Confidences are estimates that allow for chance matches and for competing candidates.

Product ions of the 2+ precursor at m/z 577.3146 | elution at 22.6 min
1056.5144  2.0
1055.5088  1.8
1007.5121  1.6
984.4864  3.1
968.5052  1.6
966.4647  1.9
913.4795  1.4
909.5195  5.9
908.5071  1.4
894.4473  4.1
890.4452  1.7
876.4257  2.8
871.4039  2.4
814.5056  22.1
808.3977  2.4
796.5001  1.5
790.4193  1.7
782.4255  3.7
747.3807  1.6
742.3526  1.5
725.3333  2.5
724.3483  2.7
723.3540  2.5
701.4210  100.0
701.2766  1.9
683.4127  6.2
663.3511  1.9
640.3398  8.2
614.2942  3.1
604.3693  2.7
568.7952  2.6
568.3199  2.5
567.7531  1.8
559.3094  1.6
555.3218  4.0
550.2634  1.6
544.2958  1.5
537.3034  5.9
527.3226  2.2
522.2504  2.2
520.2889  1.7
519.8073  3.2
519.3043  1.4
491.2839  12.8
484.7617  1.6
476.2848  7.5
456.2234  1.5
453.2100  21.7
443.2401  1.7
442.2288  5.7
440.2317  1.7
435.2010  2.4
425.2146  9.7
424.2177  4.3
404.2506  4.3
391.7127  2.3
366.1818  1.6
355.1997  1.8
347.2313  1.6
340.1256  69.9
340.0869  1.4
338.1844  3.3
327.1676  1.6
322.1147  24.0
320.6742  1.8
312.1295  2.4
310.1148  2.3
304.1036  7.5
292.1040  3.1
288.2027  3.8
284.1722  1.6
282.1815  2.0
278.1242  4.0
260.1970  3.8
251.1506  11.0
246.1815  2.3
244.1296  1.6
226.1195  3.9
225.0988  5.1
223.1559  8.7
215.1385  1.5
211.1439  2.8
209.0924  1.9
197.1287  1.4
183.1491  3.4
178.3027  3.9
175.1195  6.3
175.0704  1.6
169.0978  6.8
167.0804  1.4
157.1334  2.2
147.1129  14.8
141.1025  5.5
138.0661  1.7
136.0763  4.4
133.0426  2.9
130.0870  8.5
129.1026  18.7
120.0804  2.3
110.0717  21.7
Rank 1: DSHLPISGSIK [0.99]
Monoisotopic mass: 1152.6139 Da
Precursor error: +0.7 ppm
Cleavages seen: 10 of 10
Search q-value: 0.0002
Neutral mass: 1152.615 Da
Matched peaks: y1 at 147.1129, y2 at 260.1970, y3 at 347.2313, y4 at 404.2506, y5 at 491.2839, y6 at 604.3693, y7 at 701.4210, y8 at 814.5056, y9²⁺ at 476.2848, y10²⁺ at 519.8073, b3 at 340.1256, b4 at 453.2100, b5 at 550.2634, b6 at 663.3511, b10 at 1007.5121, y1-H2O at 129.1026, y1-NH3 at 130.0870, y7-H2O at 683.4127, y8-H2O at 796.5001, b3-H2O at 322.1147, b4-H2O at 435.2010, b9-H2O at 876.4257, a2 at 175.0704, a3 at 312.1295, a4 at 425.2146, parent-NH3²⁺ at 568.7952, int. LP-CO at 183.1491, int. LP at 211.1439, int. HL-CO at 223.1559, int. SH at 225.0988, int. HL at 251.1506, int. SHL at 338.1844, int. PISG at 355.1997, int. PISGS at 442.2288, imm(H) at 110.0717

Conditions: The digesting enzyme was trypsin. Fragmentation was carried out by HCD, with Orbitrap Fusion Lumos as the instrument.